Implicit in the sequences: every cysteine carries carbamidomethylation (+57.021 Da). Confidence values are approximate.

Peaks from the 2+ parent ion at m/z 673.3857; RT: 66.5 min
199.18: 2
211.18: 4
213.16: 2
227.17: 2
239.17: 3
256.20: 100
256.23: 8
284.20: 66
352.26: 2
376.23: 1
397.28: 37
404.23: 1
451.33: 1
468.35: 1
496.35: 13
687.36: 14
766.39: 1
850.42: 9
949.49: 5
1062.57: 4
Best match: LALVVYPWTQR [0.70] or LAVLVYPWTQR [0.20]
Ions assigned for the leading candidate: 284.20 = int ALV, 397.28 = b4, 404.23 = y3, 468.35 = a5, 496.35 = b5, 687.36 = y5, 850.42 = y6, 949.49 = y7

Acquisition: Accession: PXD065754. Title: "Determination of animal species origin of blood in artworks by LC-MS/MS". Sample details: extract: tryptic peptide digest. Proteolytic enzyme: trypsin. The instrument used was timsTOF HT.